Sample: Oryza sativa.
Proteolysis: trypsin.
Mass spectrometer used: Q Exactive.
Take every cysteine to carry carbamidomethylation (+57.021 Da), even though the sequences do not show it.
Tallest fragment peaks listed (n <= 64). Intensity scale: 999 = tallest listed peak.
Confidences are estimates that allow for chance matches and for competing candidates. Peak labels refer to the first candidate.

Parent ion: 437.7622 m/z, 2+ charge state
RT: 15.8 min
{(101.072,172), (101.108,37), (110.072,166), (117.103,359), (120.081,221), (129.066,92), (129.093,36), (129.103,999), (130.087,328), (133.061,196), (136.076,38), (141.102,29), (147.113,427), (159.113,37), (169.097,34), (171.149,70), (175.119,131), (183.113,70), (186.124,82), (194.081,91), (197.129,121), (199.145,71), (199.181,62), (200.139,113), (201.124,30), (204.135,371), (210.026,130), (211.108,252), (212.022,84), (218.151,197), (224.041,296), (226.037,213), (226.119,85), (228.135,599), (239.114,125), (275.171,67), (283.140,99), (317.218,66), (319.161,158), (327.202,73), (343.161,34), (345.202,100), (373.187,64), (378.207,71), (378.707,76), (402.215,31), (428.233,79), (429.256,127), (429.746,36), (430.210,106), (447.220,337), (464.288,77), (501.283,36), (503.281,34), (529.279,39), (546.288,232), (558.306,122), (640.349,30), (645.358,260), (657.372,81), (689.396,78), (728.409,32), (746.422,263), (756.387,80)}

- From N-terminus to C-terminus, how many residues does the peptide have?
  A total of 8 residues.

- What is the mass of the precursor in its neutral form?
  That works out to 873.510 Da: (m/z − 1.00728) × 2.

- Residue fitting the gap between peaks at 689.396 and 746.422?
  The gap amounts to 57.026; the matching residue is glycine (G) at residue mass 57.021.

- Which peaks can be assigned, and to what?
  147.113,y1
218.151,y2
317.218,y3
464.288,y4
689.396,y6
345.202,y6^2+
746.422,y7
186.124,b2
558.306,b5
657.372,b6
728.409,b7
129.103,y1-H2O
130.087,y1-NH3
200.139,y2-H2O
201.124,y2-NH3
169.097,b2-NH3
640.349,b6-NH3
101.108,a1
283.140,internal GPQ
373.187,internal PQF
430.210,internal GPQF
101.072,imm. Q
120.081,imm. F

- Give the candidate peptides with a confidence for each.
  KGPQFVAK
Estimated confidence: 99%
Next best: none close